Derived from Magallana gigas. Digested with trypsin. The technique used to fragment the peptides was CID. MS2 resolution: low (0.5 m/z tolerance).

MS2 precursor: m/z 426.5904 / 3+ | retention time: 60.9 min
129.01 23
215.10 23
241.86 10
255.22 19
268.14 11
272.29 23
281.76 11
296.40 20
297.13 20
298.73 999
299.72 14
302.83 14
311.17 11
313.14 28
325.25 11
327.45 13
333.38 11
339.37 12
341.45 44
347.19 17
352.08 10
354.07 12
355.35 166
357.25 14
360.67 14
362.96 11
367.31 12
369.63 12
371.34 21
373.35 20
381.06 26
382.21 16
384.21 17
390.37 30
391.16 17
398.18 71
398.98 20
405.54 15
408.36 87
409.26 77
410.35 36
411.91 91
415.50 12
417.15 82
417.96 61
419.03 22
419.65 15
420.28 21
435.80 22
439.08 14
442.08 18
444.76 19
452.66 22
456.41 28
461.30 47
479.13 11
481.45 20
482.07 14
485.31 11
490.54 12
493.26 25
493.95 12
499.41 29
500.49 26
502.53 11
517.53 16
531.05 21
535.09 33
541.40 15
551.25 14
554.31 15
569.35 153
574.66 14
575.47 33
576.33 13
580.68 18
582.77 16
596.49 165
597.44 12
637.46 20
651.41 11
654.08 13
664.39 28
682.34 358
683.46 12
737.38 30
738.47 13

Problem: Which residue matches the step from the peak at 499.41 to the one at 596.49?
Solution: Here the gap is 97.08, a match for proline (P) with its residue mass of 97.05.

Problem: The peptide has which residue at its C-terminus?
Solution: Residue: arginine (R).

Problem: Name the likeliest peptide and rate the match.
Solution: GADLVLIPAGVPR (near certain)

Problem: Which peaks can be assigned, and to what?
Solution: y2 (272.29), y6^2 (298.73), y7^2 (355.35), y3 (371.34), b8^2 (390.37), y8^2 (411.91), b9-18^2 (417.15), b5 (456.41), y9^2 (461.30), y5-18 (481.45), y5 (499.41), b6 (569.35), y11^2 (575.47), y6 (596.49), y6 13C (597.44), b7 (682.34), b7 13C (683.46)

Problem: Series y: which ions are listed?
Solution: y2, y3, y5, y6, y7, y8, y9 and y11.

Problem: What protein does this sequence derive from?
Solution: Malate dehydrogenase, mitochondrial (A0A8W8K8K1), residues 94 to 106 (other genes whose proteins hold it: 5).

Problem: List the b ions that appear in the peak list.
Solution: b5, b6, b7 and b8.